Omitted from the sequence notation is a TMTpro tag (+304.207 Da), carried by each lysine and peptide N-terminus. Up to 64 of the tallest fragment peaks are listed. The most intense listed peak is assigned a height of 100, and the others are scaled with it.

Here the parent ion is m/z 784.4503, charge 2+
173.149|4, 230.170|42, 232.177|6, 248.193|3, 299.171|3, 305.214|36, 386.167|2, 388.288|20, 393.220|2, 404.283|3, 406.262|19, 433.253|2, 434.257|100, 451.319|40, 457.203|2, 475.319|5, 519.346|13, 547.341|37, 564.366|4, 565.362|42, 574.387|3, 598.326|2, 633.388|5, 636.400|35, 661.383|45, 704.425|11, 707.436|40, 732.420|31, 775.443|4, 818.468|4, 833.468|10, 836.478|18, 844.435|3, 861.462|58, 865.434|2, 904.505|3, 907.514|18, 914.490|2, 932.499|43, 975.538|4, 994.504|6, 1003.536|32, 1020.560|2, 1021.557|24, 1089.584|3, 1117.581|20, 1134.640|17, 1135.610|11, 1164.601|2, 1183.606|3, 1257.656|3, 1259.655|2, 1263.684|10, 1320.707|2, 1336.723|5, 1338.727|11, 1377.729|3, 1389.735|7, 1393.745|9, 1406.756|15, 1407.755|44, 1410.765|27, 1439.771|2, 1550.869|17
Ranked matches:
1) EINAEAANK [very high]
Formula: C55[13C]14H116N14[15N]4O22 | Mass error: -0.1 ppm | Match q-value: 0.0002 | Protein's organism: Mus musculus | Neutral mass: 1566.886 Da | Order taken from the database: none
Fragment annotation: 434.26 is b1, 861.46 is b5, 661.38 is b3, 932.50 is b6, 565.36 is y2, 707.44 is y4, 451.32 is y1, 547.34 is b2, 305.21 is intact tag, 636.40 is y3, 1003.54 is b7, 732.42 is b4, 1021.56 is y7, 1117.58 is b8, 406.26 is a1, 907.51 is y6, 836.48 is y5, 1134.64 is y8, 519.35 is a2, 704.43 is a4, 833.47 is a5, 633.39 is a3, 775.44 is precursor-H2O++, 818.47 is y5-H2O, 975.54 is a7, 1089.58 is a8, 904.51 is a6, 844.44 is b5-NH3, 299.17 is INA internal, 386.17 is NAEA internal, 914.49 is b6-H2O

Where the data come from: The sample was obtained from Mus musculus. Conditions of this sample: strain: C57BL/6J; genotype: wild type; mixed in run: ages 6, 15, 24 and 30 months. The protease used was trypsin. Acquisition was done on Orbitrap Fusion Lumos.